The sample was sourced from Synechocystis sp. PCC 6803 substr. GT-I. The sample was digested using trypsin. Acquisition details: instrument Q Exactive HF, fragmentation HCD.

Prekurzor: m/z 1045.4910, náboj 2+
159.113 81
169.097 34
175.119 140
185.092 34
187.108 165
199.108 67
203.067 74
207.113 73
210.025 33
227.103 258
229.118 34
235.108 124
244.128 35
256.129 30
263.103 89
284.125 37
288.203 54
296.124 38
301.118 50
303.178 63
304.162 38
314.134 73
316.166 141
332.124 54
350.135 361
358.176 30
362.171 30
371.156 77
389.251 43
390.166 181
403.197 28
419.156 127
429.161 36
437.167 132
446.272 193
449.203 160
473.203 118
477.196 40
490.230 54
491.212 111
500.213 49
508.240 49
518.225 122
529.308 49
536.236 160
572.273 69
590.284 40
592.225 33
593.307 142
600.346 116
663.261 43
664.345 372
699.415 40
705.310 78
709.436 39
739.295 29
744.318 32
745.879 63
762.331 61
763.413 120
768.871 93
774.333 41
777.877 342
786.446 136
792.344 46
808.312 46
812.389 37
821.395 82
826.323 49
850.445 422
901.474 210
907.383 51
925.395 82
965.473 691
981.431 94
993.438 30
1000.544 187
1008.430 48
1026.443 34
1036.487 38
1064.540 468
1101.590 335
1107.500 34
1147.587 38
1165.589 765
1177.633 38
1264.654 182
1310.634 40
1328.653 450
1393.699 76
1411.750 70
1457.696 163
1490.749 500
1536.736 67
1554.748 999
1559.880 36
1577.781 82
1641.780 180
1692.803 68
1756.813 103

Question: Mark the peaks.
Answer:
mz,ion
159.113,a2
169.097,b2-H2O
175.119,y1
185.092,int. SP
187.108,b2
199.108,int. PE-CO
203.067,int. DS
207.113,int. SF-CO
227.103,int. PE
235.108,int. SF
263.103,int. FD
288.203,y2
296.124,int. SPE-H2O
314.134,int. SPE
316.166,b3-H2O
332.124,int. SFD-H2O
350.135,int. SFD
389.251,y3
390.166,int. PEY
429.161,int. DSPE
437.167,int. SFDS
446.272,y4
449.203,b4
477.196,int. SPEY
491.212,int. PEYT
508.240,a5
518.225,b5-H2O
529.308,y5-CH4SO
536.236,b5
590.284,int. PEYTV
593.307,y5
600.346,y6-CH4SO
664.345,y6
699.415,y7-CH4SO
705.310,int. PEYTVD
744.318,b7-H2O
745.879,y14-CH4SO++
762.331,b7
763.413,y7
768.871,y14-H2O++
777.877,y14++
786.446,y8-CH4SO
812.389,y15-H2O++
821.395,y15++
850.445,y8
901.474,y9-CH4SO
907.383,b8-H2O
925.395,b8
965.473,y9
1000.544,y10-CH4SO
1008.430,b9-H2O
1026.443,b9
1036.487,p-H2O++
1064.540,y10
1101.590,y11-CH4SO
1107.500,b10-H2O
1147.587,y11-H2O
1165.589,y11
1264.654,y12-CH4SO
1310.634,y12-H2O
1328.653,y12
1393.699,y13-CH4SO
1457.696,y13
1490.749,y14-CH4SO
1536.736,y14-H2O
1554.748,y14
1577.781,y15-CH4SO
1641.780,y15
1692.803,y16-CH4SO
1756.813,y16

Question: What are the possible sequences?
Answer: VSFDSPEYTVDSVAM[+15.9949]GTLR
Reliability: high, 99%
Runners-up: none in contention

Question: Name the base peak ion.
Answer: mz=1554.748; ion=y14; description=the last 14 residues (PEYTVDSVAMGTLR), charge 1+

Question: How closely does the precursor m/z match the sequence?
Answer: Calc. m/z 1045.4910, error 0.0 ppm.